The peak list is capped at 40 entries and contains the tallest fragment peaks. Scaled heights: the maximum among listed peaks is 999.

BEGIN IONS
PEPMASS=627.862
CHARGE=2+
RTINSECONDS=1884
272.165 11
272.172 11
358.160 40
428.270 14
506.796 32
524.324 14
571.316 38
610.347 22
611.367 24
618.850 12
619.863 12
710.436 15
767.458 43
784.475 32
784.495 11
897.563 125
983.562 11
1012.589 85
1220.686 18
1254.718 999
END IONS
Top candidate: LEDLGVSLRPR
Confidence: very high
Modified residues: none
Molecular formula: C54H95N17O17
Bond coverage: 6 of 10
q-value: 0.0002
Species: Caulobacter vibrioides
Measured neutral mass: 1253.709 Da
Residues whose order the peaks leave open: G5-L8, P10-R11
Peak identities:
272.172	y2
428.270	y3
784.475	y7
897.563	y8
1012.589	y9
506.796	y9(2+)
571.316	y10(2+)
358.160	b3
983.562	b9
524.324	y4-17
611.367	y5-17
710.436	y6-17
767.458	y7-17
618.850	prec-18(2+)
1254.718	prec

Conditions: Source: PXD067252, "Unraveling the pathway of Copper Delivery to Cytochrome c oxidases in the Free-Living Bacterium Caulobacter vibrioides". In terms of species, the sample is from Caulobacter vibrioides NA1000. Digestion: trypsin. Spectra from timsTOF Pro.